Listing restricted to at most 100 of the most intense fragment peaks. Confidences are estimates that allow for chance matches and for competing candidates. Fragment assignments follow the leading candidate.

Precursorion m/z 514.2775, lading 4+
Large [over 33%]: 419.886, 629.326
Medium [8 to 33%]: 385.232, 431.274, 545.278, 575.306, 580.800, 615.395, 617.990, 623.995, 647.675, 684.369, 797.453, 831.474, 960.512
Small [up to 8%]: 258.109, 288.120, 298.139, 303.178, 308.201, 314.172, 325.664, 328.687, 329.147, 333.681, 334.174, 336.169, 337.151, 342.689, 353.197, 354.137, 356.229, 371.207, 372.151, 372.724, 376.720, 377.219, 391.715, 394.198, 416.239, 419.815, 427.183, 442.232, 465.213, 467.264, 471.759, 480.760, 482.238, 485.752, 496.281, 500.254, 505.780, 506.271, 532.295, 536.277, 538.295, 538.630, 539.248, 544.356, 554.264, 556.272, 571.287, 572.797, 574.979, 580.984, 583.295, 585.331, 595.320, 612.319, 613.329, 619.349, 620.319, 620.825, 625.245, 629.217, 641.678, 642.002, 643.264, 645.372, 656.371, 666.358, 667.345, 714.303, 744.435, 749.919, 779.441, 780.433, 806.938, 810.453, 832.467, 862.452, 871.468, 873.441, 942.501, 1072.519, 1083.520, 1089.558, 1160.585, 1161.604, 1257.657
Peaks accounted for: 303.178 (y2 +QR) | 431.274 (y3 +K) | 544.356 (y4 +I) | 615.395 (y5 +A) | 308.201 (y5++) | 744.435 (y6 +E) | 372.724 (y6++) | 831.474 (y7 +S) | 416.239 (y7++) | 960.512 (y8 +E) | 480.760 (y8++) | 1089.558 (y9 +E) | 545.278 (y9++) | 1160.585 (y10 +A) | 580.800 (y10++) | 1257.657 (y11 +P) | 629.326 (y11++) | 419.886 (y11+++) | 749.919 (y13++ +KI) | 806.938 (y14++ +N) | 538.295 (y14+++) | 580.984 (y15+++ +Q) | 623.995 (y16+++ +E) | 647.675 (y17+++ +A) | 314.172 (b3 +LAE) | 442.232 (b4 +Q) | 556.272 (b5 +N) | 684.369 (b6 +K) | 342.689 (b6++) | 797.453 (b7 +I) | 612.319 (b11++) | 942.501 (y8-H2O) | 471.759 (y8-H2O++) | 1072.519 (y9-NH3) | 536.277 (y9-H2O++) | 620.319 (y11-H2O++) | 862.452 (y15-NH3++) | 539.248 (b5-NH3) | 666.358 (b6-H2O) | 667.345 (b6-NH3) | 333.681 (b6-H2O++) | 334.174 (b6-NH3++) | 779.441 (b7-H2O) | 780.433 (b7-NH3) | 656.371 (a6) | 258.109 (EQ internal) | 288.120 (SEA internal) | 298.139 (PAE internal) | 329.147 (AEQ internal) | 356.229 (NKI internal) | 371.207 (QNK internal) | 372.151 (EQN internal) | 427.183 (PAEE internal) | 538.630 (y14+++ isotope) | 620.825 (y11-H2O++ isotope)
Hits:
* LAEQNKIPAEESEAIKQR, 0.99
Elemental formula: C87H148N26O31; Calculated mass: 2053.0804 Da; Precursor mass error: +0.2 ppm; Matched intensity: 77%; Bonds covered: 16 of 17; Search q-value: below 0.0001; From protein: oxoglutarate dehydrogenase (succinyl-transferring) (sucA, Q1CZK3); Position in protein: 507-524; Protein's organism: Myxococcus xanthus

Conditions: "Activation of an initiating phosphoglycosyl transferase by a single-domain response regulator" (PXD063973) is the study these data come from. Source organism: Myxococcus xanthus DK 1622. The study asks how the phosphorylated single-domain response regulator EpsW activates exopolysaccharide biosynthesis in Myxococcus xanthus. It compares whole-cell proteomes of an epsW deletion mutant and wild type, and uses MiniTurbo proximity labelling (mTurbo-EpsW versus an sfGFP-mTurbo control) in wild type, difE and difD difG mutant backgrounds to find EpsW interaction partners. Sample details: strain: DK1622 background; material: cells. The proteins were cleaved with trypsin. These are HCD spectra acquired on Orbitrap Exploris 480.